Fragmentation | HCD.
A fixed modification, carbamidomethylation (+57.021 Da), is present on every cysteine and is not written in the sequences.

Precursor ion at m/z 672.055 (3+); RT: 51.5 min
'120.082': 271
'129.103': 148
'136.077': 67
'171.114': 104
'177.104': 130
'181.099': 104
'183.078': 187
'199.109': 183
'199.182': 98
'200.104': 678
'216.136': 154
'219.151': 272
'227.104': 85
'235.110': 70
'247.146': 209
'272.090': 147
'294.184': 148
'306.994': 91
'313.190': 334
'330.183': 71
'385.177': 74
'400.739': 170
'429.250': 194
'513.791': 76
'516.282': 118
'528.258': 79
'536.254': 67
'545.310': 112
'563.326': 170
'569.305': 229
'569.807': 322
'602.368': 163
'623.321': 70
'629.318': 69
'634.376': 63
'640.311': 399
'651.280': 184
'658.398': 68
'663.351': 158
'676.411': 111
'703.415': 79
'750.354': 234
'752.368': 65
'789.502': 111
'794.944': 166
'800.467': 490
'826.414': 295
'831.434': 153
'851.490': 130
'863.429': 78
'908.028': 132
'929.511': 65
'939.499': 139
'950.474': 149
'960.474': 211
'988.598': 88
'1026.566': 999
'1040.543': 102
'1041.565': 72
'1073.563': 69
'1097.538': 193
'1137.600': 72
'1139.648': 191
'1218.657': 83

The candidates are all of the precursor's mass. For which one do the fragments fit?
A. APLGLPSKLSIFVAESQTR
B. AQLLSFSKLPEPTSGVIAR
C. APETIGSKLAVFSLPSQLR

B fits best. Matched b and y fragment ions: 2 for A, 15 for B and 2 for C.

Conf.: very high
What each peak is:
120.082: F immonium
171.114: int(PT-28)
181.099: int(PT-18)
183.078: b2-17
199.109: int(PT)
200.104: b2
216.136: int(SK)
227.104: int(PE)
235.110: int(SF)
313.190: b3
400.739: y8(2+)
429.250: b8-18(2+)
513.791: y10(2+)
602.368: y6
634.376: y12(2+)
703.415: y7
794.944: y15(2+)
800.467: y8
851.490: y16(2+)
908.028: y17(2+)
929.511: y9
988.598: b9
1026.566: y10
1139.648: y11